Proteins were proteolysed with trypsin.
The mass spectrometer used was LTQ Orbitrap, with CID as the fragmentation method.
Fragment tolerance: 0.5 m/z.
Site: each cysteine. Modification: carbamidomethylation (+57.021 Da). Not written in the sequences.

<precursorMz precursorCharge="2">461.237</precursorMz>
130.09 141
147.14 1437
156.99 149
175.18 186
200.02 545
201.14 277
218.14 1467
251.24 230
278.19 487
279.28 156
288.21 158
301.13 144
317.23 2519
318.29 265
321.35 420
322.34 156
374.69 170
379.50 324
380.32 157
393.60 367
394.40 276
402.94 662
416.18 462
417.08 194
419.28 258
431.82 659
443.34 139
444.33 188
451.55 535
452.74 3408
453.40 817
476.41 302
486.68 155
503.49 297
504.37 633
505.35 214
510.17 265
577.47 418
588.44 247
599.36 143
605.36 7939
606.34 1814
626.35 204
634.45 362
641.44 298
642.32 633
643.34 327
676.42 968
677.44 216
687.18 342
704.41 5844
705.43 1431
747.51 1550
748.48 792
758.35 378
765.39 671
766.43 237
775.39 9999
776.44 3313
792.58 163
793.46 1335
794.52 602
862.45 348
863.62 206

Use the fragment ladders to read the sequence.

The precursor sits at m/z 461.237 with charge 2+, so the neutral mass is 920.459 Da.

y ladder from the C-terminus, baseline water + proton = 19.018:
y1 147.14: +128.12 = K/Q
y2 218.14: +71.00 = A
y3 317.23: +99.09 = V
y(n) 634.45: +317.22 = a gap (could be M + W, in either order)
y(n) 765.39: +130.94 = M
Intact peptide (MH+) less the final y ion: 156.08 = R

b ladder, read from the N-terminal end, beginning with a proton (1.007):
b2 288.21: +287.20 = a gap (could be M + R, or T + W, in either order)
b3 419.28: +131.07 = M
b(n) 605.36: +186.08 = a gap (could be W, or A + D, or E + G, or S + V, in either order)
b(n) 704.41: +99.05 = V
b(n) 775.39: +70.98 = A
Taking water and the last b ion from MH+ leaves 128.07 = K/Q

These singly charged ions give only part of the sequence: RMM[186.08]VA(K/Q).

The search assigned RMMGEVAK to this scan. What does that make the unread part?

GE accounts for the 186.08 gap (calc. 186.064).
Total: 920.457 Da calculated, 920.459 Da from the precursor.

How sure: very high, 99%
Peaks accounted for:
147.14 → y1
218.14 → y2
288.21 → b2
317.23 → y3
419.28 → b3
605.36 → b5
606.34 → b5 13C
634.45 → y6
676.42 → a6
704.41 → b6
705.43 → b6 13C
758.35 → b7-NH3
765.39 → y7
766.43 → y7 13C
775.39 → b7
776.44 → b7 13C